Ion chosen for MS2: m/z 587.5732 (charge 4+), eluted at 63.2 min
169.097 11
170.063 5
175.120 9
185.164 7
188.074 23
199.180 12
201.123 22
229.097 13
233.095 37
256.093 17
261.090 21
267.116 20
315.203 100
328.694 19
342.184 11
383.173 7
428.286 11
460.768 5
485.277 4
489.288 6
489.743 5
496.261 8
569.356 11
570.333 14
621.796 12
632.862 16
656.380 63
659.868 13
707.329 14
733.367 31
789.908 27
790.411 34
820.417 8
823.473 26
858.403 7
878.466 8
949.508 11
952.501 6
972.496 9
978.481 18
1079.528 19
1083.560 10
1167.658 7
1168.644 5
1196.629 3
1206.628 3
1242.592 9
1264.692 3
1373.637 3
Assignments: 315.20: y3; 656.38: y6; 233.10: a2; 790.41: b15 2+ 13C; 733.37: b14 2+; 789.91: b15 2+; 201.12: y2-NH3; 261.09: b2; 328.69: y6 2+; 632.86: y12 2+; 342.18: LPM internal; 428.29: y4; 169.10: PA internal; 1083.56: b10; 496.26: PPGMI internal; 1167.66: y11; 858.40: b8; 383.17: PPGM internal
Sequences that fit:
- MEPLRGSSPKPPGMILPMIPAK [very likely]
Precursor mass error: +0.5 ppm; Matched intensity: 58%; Bonds covered: 9 of 21; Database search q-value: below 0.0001; From protein: SH3 and PX domain-containing protein 2B (Sh3pxd2b, A2AAY5); Residues: 544-565; Species: Mus musculus

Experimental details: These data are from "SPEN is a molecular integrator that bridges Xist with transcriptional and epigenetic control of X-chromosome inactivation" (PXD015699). Species: Mus musculus. Experimental condition: material: nuclear extract; extract: GFP-trap immunoprecipitate. Proteolysis: trypsin. The spectra come from Q Exactive HF-X, and fragmentation was by HCD.